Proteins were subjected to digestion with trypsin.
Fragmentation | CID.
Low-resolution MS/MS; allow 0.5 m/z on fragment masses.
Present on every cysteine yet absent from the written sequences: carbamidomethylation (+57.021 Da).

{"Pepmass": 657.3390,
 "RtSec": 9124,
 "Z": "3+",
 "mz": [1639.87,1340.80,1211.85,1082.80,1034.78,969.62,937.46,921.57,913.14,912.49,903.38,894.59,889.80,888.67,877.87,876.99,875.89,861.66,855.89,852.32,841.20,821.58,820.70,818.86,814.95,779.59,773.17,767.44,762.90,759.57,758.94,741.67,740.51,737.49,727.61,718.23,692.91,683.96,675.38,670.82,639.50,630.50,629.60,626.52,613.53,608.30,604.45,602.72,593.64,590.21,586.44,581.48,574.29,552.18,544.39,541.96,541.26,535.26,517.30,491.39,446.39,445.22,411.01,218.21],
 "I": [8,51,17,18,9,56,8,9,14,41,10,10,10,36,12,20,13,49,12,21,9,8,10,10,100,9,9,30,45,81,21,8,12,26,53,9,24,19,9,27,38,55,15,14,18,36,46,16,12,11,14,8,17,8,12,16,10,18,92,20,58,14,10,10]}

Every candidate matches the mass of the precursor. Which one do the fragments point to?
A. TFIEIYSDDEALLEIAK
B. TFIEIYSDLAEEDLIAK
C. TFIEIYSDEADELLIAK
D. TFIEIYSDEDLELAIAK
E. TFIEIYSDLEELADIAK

Choose E, TFIEIYSDLEELADIAK.

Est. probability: 0.99
Annotation: y_2 at 218.21, y_4 at 446.39, y_5 at 517.30, y_6 at 630.50, y_7 at 759.57, y_8 at 888.67, y_8++ at 445.22, y_11++ at 602.72, y_12++ at 683.96, y_13++ at 740.51, y_15++ at 861.66, b_4 at 491.39, b_5 at 604.45, b_6 at 767.44, b_8 at 969.62, b_9 at 1082.80, b_9++ at 541.96, b_10 at 1211.85, b_11 at 1340.80, b_11++ at 670.82, b_12++ at 727.61, b_13++ at 762.90, b_14 at 1639.87, b_14++ at 820.70, b_15++ at 876.99, b_16++ at 912.49, y_6-NH3 at 613.53, y_11-H2O++ at 593.64, b_5-H2O at 586.44, y_8 iso1 at 889.80